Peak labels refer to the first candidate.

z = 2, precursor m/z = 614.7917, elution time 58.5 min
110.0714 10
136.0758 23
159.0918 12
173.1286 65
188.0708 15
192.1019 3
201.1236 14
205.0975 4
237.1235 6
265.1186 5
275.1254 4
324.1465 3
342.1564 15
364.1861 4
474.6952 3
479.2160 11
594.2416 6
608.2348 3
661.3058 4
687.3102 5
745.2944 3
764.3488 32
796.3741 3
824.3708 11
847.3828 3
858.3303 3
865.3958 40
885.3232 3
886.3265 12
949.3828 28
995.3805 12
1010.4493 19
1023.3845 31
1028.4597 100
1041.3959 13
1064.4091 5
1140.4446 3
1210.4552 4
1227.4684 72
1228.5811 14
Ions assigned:
* 110.0714 = immonium H
* 136.0758 = immonium Y
* 159.0918 = immonium W
* 173.1286 = a2
* 201.1236 = b2
* 205.0975 = y1
* 237.1235 = internal-YT-CO
* 265.1186 = internal-YT
* 275.1254 = internal-HH
* 324.1465 = y2-H2O
* 342.1564 = y2
* 364.1861 = b3
* 479.2160 = y3
* 594.2416 = y4
* 764.3488 = y6
* 847.3828 = y7-H2O
* 865.3958 = y7
* 1010.4493 = y8-H2O
* 1028.4597 = y8
* 1228.5811 = parent
Possible identities: {"TVYTGIDHHW": "99%"}
Mods: none
Chemical formula: C57H77N15O16
Error: +1.3 ppm
Intensity explained: 62%
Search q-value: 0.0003
Protein: DDB1- and CUL4-associated factor 13 (DCAF13, Q9NV06)

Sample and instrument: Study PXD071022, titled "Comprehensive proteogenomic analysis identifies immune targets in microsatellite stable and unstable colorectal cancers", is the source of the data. Organism: Homo sapiens. Experimental condition: material: primary tumor tissue (large intestine); clinical group: colorectal adenocarcinoma; extract: HLA class I peptides (W6/32 immunoprecipitation). These are peptides measured without any protease digest. Instrument for these spectra: Orbitrap Ascend.